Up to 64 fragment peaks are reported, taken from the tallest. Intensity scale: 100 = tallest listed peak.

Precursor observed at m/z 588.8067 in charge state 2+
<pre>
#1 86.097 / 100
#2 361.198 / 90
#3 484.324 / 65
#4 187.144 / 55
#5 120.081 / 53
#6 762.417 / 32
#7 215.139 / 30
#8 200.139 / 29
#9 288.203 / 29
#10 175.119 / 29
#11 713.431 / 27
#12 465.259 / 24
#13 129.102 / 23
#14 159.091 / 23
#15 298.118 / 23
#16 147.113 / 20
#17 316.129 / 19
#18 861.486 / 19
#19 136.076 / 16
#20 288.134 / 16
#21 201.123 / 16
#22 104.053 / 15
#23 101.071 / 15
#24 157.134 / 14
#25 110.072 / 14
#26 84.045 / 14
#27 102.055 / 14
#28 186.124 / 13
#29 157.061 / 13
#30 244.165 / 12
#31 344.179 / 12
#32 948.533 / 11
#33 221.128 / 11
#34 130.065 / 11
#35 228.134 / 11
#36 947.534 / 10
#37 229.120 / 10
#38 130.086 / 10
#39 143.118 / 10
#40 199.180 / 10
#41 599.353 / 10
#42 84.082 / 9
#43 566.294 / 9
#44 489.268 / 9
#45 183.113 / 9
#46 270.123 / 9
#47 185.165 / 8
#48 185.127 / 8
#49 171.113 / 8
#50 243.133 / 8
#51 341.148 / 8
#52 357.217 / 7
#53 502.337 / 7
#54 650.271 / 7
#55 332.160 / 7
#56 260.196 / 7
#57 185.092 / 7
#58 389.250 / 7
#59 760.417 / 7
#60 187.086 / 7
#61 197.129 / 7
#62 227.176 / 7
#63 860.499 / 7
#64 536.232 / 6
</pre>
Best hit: EWVYDPLVR
Assignment confidence: 99%
Chemical formula: C56H81N13O15
Theoretical neutral mass: 1175.5975 Da
Error: +1.1 ppm
Protein match: Lipase (PSYICH_LOCUS4876, A0A9P0CQ71)
Protein positions: 418-426
Observed mass: 1175.599 Da
Order not fixed by the main ion series: E1-W2, P6-V8
Interpreted peaks: {"84.045": "immonium E-18", "86.097": "immonium L/I", "102.055": "a1", "136.076": "immonium Y", "159.091": "immonium W", "175.119": "y1", "288.134": "a2", "298.118": "b2-18", "316.129": "b2", "484.324": "y4", "599.353": "y5", "762.417": "y6", "861.486": "y7"}

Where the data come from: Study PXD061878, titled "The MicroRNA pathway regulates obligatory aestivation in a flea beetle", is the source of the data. The sample was taken from Psylliodes chrysocephalus. Whole bodies of four females pooled, urea/thiourea extraction, chloroform/methanol precipitation, trypsin digestion in RapiGest, C18 StageTip cleanup; nano-LC reversed phase on Q Exactive HF, data-dependent top-10 HCD, label-free quantification in MaxQuant. Conditions of this sample: material: whole body, adult females (pool of 4). Protein cleavage by trypsin. Fragmentation | HCD.